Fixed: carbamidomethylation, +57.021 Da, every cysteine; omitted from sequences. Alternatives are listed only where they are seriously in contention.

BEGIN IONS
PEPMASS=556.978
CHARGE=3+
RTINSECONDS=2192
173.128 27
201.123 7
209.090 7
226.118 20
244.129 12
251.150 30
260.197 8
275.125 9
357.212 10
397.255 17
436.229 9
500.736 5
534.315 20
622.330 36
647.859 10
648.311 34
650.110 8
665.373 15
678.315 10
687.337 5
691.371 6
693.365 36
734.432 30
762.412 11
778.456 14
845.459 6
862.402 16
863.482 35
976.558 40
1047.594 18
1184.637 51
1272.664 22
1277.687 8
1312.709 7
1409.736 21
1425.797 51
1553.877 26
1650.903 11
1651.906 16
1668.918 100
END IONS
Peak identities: y2 +LK 260.197, y3 +H 397.255, y4 +H 534.315, y6 +SI 734.432, y7 +E 863.482, y8 +L 976.558, y9 +A 1047.594, y11 +QH 1312.709, y12 +I 1425.797, y13 +K 1553.877, b2 +DK 244.129, b3 +I 357.212, b5 +QH 622.330, b6 +A 693.365, b11 1272.664, b12 +H 1409.736, y7-H2O 845.459, y11-H2O++ 647.859, b2-H2O 226.118, a6 665.373, precursor 1668.918, internal SI-CO 173.128, internal SI 201.123, internal IH 251.150, internal HH 275.125
Best match: DKIQHALESIHHLK 99%
Modified residues: none
Matched intensity: 74%

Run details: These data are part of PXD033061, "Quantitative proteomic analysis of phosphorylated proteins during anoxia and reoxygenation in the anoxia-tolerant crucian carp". The sample was taken from Carassius carassius. Sample conditions: material: brain; extract: phosphopeptides (TiO2 enrichment). The proteins were cleaved with trypsin. The spectra were recorded on Q Exactive.